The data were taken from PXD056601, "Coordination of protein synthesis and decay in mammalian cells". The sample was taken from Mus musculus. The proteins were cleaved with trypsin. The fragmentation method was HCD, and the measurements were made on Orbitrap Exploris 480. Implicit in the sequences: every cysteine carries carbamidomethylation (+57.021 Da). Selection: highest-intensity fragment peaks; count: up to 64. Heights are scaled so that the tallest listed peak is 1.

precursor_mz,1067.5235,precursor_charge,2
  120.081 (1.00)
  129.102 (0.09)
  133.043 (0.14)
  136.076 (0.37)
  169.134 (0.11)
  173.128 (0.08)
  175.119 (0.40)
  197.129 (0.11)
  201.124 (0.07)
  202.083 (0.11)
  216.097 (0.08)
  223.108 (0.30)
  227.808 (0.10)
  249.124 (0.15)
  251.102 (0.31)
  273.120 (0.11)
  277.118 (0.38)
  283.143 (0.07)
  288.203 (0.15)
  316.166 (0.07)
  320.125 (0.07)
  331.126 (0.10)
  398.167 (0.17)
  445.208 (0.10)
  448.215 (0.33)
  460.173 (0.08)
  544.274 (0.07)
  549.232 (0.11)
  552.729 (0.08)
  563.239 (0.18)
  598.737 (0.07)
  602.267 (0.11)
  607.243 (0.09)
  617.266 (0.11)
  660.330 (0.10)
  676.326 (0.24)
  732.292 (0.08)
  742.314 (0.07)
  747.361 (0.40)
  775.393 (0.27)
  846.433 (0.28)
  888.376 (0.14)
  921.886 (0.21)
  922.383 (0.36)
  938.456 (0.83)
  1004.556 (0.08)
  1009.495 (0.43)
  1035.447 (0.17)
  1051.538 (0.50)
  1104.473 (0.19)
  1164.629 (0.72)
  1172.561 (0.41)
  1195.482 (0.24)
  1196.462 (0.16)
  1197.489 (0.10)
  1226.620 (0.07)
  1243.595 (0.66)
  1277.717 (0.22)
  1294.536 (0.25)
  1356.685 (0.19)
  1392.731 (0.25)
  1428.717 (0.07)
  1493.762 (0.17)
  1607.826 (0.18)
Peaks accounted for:
mz,ion
120.081,F immonium
136.076,Y immonium
175.119,y_1
216.097,int. NT
223.108,a_2
249.124,int. FE-CO
251.102,b_2
273.120,y_2-NH3
277.118,int. FE
331.126,int. NTD
398.167,b_3
448.215,y_4
563.239,y_5
676.326,y_6
742.314,b_6
775.393,y_7
938.456,y_8
1051.538,y_9
1164.629,y_10
1277.717,y_11
1392.731,y_12
1607.826,y_14
Peptide call: SYFENTDILIYVIDSADR
Probability: 0.99
Also possible: nothing close
Chemical formula: C96H144N22O33 | Theoretical neutral mass: 2133.0266 Da | Precursor mass error: +2.7 ppm | Explained intensity: 51% | Cleavages seen: 13 of 17 | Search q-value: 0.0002 | Taxon: Mus musculus | Residues whose order the peaks leave open: S1-Y2, N5-T6, S15-D17